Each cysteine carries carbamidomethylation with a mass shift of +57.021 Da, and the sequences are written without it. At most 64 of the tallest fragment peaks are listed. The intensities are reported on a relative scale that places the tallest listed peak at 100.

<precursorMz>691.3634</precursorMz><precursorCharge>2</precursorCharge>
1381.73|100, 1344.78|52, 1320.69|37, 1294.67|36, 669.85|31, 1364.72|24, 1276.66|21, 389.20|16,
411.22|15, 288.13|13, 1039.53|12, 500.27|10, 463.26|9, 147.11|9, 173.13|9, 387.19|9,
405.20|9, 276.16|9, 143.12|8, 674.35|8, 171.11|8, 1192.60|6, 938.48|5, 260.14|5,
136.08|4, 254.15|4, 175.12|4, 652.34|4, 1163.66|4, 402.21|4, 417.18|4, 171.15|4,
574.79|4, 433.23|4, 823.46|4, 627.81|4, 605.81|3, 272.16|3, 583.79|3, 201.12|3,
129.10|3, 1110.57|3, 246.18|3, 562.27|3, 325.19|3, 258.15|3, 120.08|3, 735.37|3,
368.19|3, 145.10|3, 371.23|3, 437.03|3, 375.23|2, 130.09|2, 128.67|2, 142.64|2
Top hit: GLTATDSFTIEVK 90%
Chemical formula: C61H100N14O22
Calculated monoisotopic mass: 1380.7137 Da
Explained intensity: 31%
Residues the ladder does not order: G1-L2, S7-I10
Peak identities:
120.08  Imm-F
129.10  y1-H2O
130.09  y1-NH3
143.12  a2
147.11  y1
171.11  b2
246.18  y2
254.15  b3-H2O
272.16  b3
325.19  b4-H2O
375.23  y3
823.46  y7
938.48  y8
1039.53  y9
1110.57  y10
1381.73  parent

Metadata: The study's record names Spodoptera frugiperda and Trichoplusia ni. Experimental condition: strain: High Five; material: cells; extract: tryptic peptides, high pH reversed-phase prefractionated; method: MaxQuant Andromeda peak list, HCD FTMS. Protein digestion was performed with trypsin. Fragments with a clear isotope pattern were recalculated as singly charged ions.